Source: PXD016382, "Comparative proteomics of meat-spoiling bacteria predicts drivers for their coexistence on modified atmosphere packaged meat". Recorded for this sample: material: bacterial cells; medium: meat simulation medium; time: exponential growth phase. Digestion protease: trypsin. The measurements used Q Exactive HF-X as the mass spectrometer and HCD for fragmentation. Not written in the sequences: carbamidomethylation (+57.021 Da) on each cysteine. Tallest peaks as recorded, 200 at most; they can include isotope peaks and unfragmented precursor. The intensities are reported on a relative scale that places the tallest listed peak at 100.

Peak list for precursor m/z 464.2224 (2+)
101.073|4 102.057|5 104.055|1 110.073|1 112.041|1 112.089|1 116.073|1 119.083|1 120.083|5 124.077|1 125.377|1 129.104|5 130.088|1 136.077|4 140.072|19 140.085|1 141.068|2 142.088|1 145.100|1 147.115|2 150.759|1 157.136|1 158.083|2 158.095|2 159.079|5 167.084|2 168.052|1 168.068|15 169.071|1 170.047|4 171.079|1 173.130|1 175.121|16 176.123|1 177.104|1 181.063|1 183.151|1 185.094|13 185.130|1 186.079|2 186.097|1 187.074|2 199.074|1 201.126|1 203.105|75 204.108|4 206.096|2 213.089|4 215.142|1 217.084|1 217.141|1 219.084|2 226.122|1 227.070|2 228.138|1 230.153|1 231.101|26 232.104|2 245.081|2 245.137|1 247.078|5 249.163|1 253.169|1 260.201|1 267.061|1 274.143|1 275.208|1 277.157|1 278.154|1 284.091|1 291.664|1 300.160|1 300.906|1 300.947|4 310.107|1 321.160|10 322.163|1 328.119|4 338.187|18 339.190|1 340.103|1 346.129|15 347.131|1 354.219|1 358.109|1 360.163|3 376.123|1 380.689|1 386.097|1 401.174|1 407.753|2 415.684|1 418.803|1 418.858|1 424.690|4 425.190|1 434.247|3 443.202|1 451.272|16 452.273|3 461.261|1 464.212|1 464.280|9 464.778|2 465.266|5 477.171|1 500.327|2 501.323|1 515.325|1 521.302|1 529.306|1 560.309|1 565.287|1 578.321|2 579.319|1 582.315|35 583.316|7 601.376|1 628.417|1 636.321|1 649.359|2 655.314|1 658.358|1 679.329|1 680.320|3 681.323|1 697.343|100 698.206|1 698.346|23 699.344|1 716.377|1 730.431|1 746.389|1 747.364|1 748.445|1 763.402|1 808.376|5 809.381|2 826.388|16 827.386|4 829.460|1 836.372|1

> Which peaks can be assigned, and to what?
175.121 y1
338.187 y2
451.272 y3
582.315 y4
291.664 y4++
697.343 y5
826.388 y6
231.101 b2
346.129 b3
477.171 b4
158.095 y1-NH3
321.160 y2-NH3
434.247 y3-NH3
565.287 y4-NH3
679.329 y5-H2O
680.320 y5-NH3
808.376 y6-H2O
213.089 b2-H2O
328.119 b3-H2O
203.105 a2
217.084 int(ED-CO)
217.141 int(MI-CO)
219.084 int(DM-CO)
227.070 int(ED-H2O)
245.081 int(ED)
245.137 int(MI)
247.078 int(DM)
249.163 int(IY-CO)
277.157 int(IY)
358.109 int(EDM-H2O)
360.163 int(DMI)
376.123 int(EDM)
102.057 Imm-E
104.055 Imm-M
112.089 Imm-R-NH3
136.077 Imm-Y
176.123 y1 isotope
204.108 a2 isotope
232.104 b2 isotope
322.163 y2-NH3 isotope
339.190 y2 isotope
347.131 b3 isotope
452.273 y3 isotope
583.316 y4 isotope
681.323 y5-NH3 isotope
698.346 y5 isotope
699.344 y5 2nd isotope
809.381 y6-H2O isotope
827.386 y6 isotope

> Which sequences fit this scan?
1. TEDMIYR [99%]
Probable second peptide in the scan: TKDALIFTPQKK/3 at m/z 463.95, with y1 147.115, b2 230.153, y4 500.327, b5 529.306, y5 601.376, y6 748.445